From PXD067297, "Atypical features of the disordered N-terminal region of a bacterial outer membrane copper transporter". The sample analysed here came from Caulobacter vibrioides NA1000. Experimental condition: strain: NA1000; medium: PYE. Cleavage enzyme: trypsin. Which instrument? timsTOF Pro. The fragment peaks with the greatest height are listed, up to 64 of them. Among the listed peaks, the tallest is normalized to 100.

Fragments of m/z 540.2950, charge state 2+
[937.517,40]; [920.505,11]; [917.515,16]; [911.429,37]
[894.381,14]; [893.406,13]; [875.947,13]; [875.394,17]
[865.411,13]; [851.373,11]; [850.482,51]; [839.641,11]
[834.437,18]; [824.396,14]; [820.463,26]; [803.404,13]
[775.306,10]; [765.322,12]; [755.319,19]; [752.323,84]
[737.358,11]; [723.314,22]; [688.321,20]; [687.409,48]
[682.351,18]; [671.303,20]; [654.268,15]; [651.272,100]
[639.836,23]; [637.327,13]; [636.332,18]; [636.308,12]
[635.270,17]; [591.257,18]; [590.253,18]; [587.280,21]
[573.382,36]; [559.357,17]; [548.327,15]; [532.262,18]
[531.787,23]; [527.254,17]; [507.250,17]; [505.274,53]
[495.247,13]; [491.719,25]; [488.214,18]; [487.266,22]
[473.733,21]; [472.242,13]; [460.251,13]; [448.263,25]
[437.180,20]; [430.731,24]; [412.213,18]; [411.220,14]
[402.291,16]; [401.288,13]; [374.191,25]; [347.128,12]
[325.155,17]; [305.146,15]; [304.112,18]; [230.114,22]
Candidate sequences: {"AASYNTALLR": "almost certain"}
Monoisotopic mass: 1078.5771 Da
Precursor mass error: -1.5 ppm
Intensity explained: 19%
Cleavages seen: 5 of 9
From protein: NADPH-dependent FMN reductase family protein (CCNA_01605, A0A0H3C714)
Residues: 12-21
Order not shown by the fragments: T6-A7, L8-R10
Marked peaks: b3 at 230.114 | y3 at 401.288 | y8-H2O++ at 460.251 | prec-NH3++ at 531.787 | y5 at 573.382 | b6-H2O at 590.253 | y6 at 687.409 | y7 at 850.482 | y8 at 937.517